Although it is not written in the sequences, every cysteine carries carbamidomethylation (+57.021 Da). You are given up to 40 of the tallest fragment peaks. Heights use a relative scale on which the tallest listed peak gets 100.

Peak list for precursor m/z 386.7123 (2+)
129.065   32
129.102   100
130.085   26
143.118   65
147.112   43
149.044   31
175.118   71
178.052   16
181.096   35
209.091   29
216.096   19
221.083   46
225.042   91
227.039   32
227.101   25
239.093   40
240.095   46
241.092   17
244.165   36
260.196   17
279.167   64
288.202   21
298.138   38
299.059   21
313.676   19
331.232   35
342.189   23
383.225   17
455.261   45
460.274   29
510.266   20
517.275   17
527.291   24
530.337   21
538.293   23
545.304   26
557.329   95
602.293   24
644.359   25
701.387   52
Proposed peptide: GASPELAK
Confidence: confident, 98%
Not ruled out: none
Mods: none; Formula: C33H57N9O12; Precursor error: -3.4 ppm; Explained intensity: 33%; Bonds covered: 5 of 7; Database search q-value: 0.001; Species: Homo sapiens; Neutral mass: 771.410 Da; Stretches of unproven order: G1-A2, L6-A7
Ions assigned: y1-H2O (129.102), y5 (557.329), y5(2+) (279.167), y1 (147.112), y3 (331.232), b2 (129.065), y4 (460.274), y1-NH3 (130.085), y6 (644.359), b3 (216.096), y6-H2O(2+) (313.676)

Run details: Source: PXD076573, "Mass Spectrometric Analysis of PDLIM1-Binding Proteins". The sample originates from Homo sapiens. The sample: strain: HTR8/SVneo; material: cell lysate; extract: immunoprecipitation (protein A/G beads), SDS-PAGE. Digestion of the proteins employed trypsin. The instrument in this experiment was LTQ Orbitrap Elite; ions were fragmented by HCD.